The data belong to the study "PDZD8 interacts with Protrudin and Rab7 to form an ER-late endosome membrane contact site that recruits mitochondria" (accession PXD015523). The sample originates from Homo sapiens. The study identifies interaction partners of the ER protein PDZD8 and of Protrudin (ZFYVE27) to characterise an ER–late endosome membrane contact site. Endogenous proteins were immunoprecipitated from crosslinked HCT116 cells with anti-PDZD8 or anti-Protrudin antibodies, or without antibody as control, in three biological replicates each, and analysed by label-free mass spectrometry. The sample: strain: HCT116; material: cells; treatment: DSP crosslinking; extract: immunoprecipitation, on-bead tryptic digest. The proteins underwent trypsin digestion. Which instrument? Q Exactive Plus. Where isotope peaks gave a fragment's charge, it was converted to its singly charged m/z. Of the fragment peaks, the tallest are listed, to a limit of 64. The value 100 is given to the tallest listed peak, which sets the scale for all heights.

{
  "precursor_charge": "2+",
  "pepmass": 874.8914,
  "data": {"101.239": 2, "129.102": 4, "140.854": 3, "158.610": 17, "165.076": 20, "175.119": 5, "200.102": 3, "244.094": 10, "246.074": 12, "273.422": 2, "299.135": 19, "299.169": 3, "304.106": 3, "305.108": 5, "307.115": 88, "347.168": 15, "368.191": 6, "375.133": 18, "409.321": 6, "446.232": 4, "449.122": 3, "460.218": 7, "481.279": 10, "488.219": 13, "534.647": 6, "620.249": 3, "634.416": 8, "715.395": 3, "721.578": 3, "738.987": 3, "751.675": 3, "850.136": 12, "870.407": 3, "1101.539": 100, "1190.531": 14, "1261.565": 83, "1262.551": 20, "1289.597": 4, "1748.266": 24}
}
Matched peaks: y1 at 175.119, y3 at 347.168, y4 at 446.232, y10 at 1101.539, y11 at 1261.565, b3 at 244.094, b4 at 375.133, b5 at 488.219
Hits:
  AGDMIC[+57.0215]PEC[+57.0215]GLVVGDR (90%)
Modified residues: carbamidomethylation on C6 and carbamidomethylation on C9
Molecular formula: C70H117N21O25S3
Calculated mass: 1747.7692 Da
Error: -0.5 ppm
From protein: Transcription initiation factor IIB (GTF2B, Q00403)
Taxon: Homo sapiens
Residues the ladder does not order: A1-D3, P7-V12, G14-D15